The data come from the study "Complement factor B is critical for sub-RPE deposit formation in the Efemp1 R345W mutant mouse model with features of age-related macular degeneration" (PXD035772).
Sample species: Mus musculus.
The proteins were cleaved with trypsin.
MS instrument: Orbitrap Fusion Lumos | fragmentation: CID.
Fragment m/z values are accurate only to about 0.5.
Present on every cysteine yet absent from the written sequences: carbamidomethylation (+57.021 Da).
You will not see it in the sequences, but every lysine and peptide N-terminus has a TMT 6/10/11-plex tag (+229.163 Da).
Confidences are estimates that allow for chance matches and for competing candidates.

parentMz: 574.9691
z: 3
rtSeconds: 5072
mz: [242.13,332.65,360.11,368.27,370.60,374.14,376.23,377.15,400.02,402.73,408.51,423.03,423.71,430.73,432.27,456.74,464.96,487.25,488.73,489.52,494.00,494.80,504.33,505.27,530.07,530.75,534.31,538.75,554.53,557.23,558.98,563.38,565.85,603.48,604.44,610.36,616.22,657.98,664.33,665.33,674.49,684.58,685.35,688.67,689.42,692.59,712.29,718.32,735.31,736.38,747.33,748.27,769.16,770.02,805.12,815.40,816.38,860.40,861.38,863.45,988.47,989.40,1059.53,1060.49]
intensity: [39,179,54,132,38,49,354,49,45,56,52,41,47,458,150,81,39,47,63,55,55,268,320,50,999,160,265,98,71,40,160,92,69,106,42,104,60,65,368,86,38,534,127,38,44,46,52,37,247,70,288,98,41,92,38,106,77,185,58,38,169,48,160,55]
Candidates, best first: {"EAGEMLQACQK": "99%"}
Elemental formula: C66[13C]8H125N17[15N]2O23S2 | Theoretical neutral mass: 1721.8846 Da | Share of listed intensity explained: 61% | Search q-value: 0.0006 | Observed mass: 1721.885 Da | Stretches of unproven order: E1-E4
Annotation: y3++ (332.65) | y4++ (368.27) | b5++ (374.14) | y1 (376.23) | y1 isotope (377.15) | b6++ (430.73) | y5++ (432.27) | y6++ (488.73) | b7++ (494.80) | y2 (504.33) | y2 isotope (505.27) | b8++ (530.07) | b4 (616.22) | y3 (664.33) | y3 isotope (665.33) | y4-NH3 (718.32) | y4 (735.31) | y4 isotope (736.38) | b5 (747.33) | b5 isotope (748.27) | b6 (860.40) | b6 isotope (861.38) | y5 (863.45) | b7 (988.47) | b7 isotope (989.40) | b8 (1059.53) | b8 isotope (1060.49)